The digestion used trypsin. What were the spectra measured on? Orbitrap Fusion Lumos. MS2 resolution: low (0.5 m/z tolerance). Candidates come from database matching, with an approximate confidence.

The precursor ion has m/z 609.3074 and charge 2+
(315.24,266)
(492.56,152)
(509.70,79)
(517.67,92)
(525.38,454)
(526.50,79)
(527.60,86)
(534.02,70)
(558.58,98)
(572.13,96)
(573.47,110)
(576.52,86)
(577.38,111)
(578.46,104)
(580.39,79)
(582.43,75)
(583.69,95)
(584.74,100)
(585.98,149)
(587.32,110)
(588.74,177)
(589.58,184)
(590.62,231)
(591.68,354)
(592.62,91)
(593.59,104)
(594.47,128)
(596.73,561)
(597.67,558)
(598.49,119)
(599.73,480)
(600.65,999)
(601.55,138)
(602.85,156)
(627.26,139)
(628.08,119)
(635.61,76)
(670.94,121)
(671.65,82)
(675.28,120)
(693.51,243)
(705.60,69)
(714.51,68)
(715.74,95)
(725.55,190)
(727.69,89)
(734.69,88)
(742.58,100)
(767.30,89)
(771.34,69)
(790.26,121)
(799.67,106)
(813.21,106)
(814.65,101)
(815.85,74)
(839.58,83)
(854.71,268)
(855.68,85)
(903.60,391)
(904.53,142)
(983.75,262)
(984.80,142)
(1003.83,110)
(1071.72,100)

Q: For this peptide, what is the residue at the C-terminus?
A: Lysine, written K.

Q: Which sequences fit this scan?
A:
#1 SFEEEAPLPAK	99%

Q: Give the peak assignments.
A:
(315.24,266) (y3)
(492.56,152) (y9++)
(509.70,79) (none)
(517.67,92) (none)
(525.38,454) (y5)
(526.50,79) (y5 13C)
(527.60,86) (none)
(534.02,70) (none)
(558.58,98) (none)
(572.13,96) (none)
(573.47,110) (none)
(576.52,86) (none)
(577.38,111) (none)
(578.46,104) (none)
(580.39,79) (none)
(582.43,75) (none)
(583.69,95) (none)
(584.74,100) (none)
(585.98,149) (none)
(587.32,110) (none)
(588.74,177) (none)
(589.58,184) (none)
(590.62,231) (none)
(591.68,354) (none)
(592.62,91) (none)
(593.59,104) (none)
(594.47,128) (none)
(596.73,561) (y6)
(597.67,558) (none)
(598.49,119) (none)
(599.73,480) (none)
(600.65,999) (prec-H2O++)
(601.55,138) (none)
(602.85,156) (none)
(627.26,139) (none)
(628.08,119) (none)
(635.61,76) (none)
(670.94,121) (none)
(671.65,82) (none)
(675.28,120) (none)
(693.51,243) (b6)
(705.60,69) (none)
(714.51,68) (none)
(715.74,95) (none)
(725.55,190) (y7)
(727.69,89) (none)
(734.69,88) (none)
(742.58,100) (none)
(767.30,89) (none)
(771.34,69) (none)
(790.26,121) (none)
(799.67,106) (none)
(813.21,106) (none)
(814.65,101) (none)
(815.85,74) (none)
(839.58,83) (none)
(854.71,268) (y8)
(855.68,85) (y8 13C)
(903.60,391) (b8)
(904.53,142) (b8 13C)
(983.75,262) (y9)
(984.80,142) (y9 13C)
(1003.83,110) (none)
(1071.72,100) (b10)